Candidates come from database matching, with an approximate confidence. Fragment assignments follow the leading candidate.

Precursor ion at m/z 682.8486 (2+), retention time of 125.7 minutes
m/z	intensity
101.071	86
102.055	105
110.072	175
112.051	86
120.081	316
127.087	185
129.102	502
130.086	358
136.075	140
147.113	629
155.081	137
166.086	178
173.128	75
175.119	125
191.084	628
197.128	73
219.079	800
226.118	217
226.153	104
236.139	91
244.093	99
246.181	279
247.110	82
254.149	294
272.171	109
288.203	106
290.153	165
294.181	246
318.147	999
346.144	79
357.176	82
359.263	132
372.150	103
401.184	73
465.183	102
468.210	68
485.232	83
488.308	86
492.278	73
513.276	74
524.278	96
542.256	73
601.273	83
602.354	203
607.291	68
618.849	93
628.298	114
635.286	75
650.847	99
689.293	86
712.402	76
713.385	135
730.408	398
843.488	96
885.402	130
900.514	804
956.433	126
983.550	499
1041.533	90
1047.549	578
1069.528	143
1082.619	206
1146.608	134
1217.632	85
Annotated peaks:
mz,ion
147.113,y1
246.181,y2
359.263,y3
488.308,y4
602.354,y5
730.408,y6
843.488,y7
900.514,y8
1047.549,y9
524.278,y9^2
1146.608,y10
219.079,b2
318.147,b3
465.183,b4
635.286,b6
129.102,y1-H2O
130.086,y1-NH3
712.402,y6-H2O
713.385,y6-NH3
983.550,y9-CH4SO
492.278,y9-CH4SO^2
1082.619,y10-CH4SO
155.081,b2-CH4SO
254.149,b3-CH4SO
401.184,b4-CH4SO
191.084,a2
290.153,a3
607.291,a6
650.847,p-CH4SO^2
244.093,int. NE
247.110,int. VM(ox)
357.176,int. NEI
372.150,int. QNE
485.232,int. IQNE
101.071,Q immonium
102.055,E immonium
ID: M(ox)AVM(ox)GIQNEIVK (confident)
Mods: oxidation on M1 and oxidation on M4 | Elemental formula: C57H101N15O19S2 | Calculated mass: 1363.6840 Da | Intensity explained: 73% | Bonds covered: 10 of 11 | Observed mass: 1363.683 Da

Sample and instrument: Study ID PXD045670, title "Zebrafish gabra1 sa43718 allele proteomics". organism=Danio rerio. Proteomics of whole brain homogenates from zebrafish larvae carrying the gabra1 sa43718 nonsense allele compared with wildtype siblings. Pools of nine brains per genotype with two biological replicates were analysed to find proteins with abnormal expression after loss of gabra1 function. Sample details: material: whole brain homogenate. Cleavage enzyme: trypsin. The peptides were measured on Q Exactive.